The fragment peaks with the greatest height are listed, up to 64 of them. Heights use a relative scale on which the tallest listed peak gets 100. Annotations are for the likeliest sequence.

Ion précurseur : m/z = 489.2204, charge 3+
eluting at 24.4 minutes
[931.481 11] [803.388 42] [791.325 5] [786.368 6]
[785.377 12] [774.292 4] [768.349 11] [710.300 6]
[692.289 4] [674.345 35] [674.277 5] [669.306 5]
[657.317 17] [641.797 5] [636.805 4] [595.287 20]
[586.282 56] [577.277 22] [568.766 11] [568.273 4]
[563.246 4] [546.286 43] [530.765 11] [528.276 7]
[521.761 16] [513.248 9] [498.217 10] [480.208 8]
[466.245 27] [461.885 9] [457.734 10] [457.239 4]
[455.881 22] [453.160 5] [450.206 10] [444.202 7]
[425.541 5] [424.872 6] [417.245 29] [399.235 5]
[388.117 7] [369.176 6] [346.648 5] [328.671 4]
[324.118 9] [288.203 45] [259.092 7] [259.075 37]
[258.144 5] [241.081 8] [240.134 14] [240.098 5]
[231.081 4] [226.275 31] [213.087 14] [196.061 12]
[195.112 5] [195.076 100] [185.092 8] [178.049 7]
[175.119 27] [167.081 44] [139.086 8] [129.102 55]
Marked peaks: y1 at 175.119; b2-CH4SO at 213.087; int. EK-H2O at 240.134; int. EE-H2O at 241.081; int. EK at 258.144; b2-H2O at 259.075; int. EE at 259.092; y2 at 288.203; y5-H2O(2+) at 328.671; b3-H2O at 388.117; y3-H2O at 399.235; y3 at 417.245; y7-H2O(2+) at 457.239; y7-NH3(2+) at 457.734; y7(2+) at 466.245; y8-H2O(2+) at 521.761; y4-H2O at 528.276; y8(2+) at 530.765; y4 at 546.286; y9-H2O(2+) at 586.282; y9(2+) at 595.287; y5-NH3 at 657.317; y5 at 674.345; b6-H2O at 774.292; y6-H2O at 785.377; y6-NH3 at 786.368; y6 at 803.388; y7 at 931.481
Matches:
  EM[+15.9949]EEKEQEELR - 99%
Modifications: oxidation on M2
Calculated mass: 1464.6402 Da
Precursor mass error: -0.6 ppm
Intensity explained: 52%
Bonds covered: 9 of 10
Source protein: Eukaryotic translation initiation factor 3 subunit A (CHLRE_13g564250v5, A0A2K3CZ51)
Residues: 639-649
Taxon: Chlamydomonas reinhardtii
Order taken from the database: E1-M2

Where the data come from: The study's record names Synechocystis sp. PCC 6803 and Chlamydomonas reinhardtii. Sample conditions: extract: co-immunoprecipitation eluate, in-gel trypsin digest. Enzyme used for proteolysis: trypsin. Fragmentation used: HCD.